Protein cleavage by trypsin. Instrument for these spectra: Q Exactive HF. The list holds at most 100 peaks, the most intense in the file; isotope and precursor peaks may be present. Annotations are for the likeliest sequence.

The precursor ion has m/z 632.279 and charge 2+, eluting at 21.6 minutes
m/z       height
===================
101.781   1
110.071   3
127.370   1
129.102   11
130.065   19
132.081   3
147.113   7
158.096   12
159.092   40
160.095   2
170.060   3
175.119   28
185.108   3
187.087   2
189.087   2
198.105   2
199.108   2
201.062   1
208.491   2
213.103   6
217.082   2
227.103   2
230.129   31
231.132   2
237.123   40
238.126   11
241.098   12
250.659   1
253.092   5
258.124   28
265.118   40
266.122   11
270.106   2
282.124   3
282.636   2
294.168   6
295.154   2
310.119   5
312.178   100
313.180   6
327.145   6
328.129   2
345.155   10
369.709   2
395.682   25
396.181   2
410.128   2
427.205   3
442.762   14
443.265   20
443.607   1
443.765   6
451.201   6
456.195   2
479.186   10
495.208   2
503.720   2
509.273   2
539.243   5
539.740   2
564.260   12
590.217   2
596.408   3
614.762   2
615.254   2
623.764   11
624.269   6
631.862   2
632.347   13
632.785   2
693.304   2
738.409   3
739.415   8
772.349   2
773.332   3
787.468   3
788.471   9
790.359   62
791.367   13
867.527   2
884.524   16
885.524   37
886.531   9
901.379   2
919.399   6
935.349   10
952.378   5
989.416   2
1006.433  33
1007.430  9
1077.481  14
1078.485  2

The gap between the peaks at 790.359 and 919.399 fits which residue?
The residue mass of glutamate (E) is 129.043, which matches the gap of 129.040.

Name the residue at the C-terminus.
That is arginine (R).

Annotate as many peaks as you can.
110.071 -> imm. H | 159.092 -> imm. W | 160.095 -> imm. W iso1 | 175.119 -> y1 | 189.087 -> SE-CO internal | 199.108 -> EP-CO internal | 217.082 -> SE internal | 227.103 -> EP internal | 230.129 -> a2 | 231.132 -> a2 iso1 | 253.092 -> HD internal | 258.124 -> b2 | 294.168 -> y2-H2O | 295.154 -> y2-NH3 | 312.178 -> y2 | 313.180 -> y2 iso1 | 327.145 -> b3-H2O | 345.155 -> b3 | 395.682 -> y6^2+ | 396.181 -> y6^2+ iso1 | 427.205 -> y3 | 451.201 -> y7-H2O^2+ | 479.186 -> PEHD internal | 495.208 -> y8-NH3^2+ | 503.720 -> y8^2+ | 539.243 -> y9^2+ | 539.740 -> y9^2+ iso1 | 564.260 -> y4 | 623.764 -> p-NH3^2+ | 624.269 -> p-NH3^2+ iso1 | 693.304 -> y5 | 772.349 -> y6-H2O | 773.332 -> y6-NH3 | 790.359 -> y6 | 791.367 -> y6 iso1 | 919.399 -> y7 | 952.378 -> b8 | 989.416 -> y8-NH3 | 1006.433 -> y8 | 1007.430 -> y8 iso1

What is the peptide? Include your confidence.
WASEPEHDHR 0.99

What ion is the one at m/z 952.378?
That's b8 at m/z 952.378, in other words the first 8 residues (WASEPEHD), charge 1+.

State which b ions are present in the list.
b2, b3 and b8.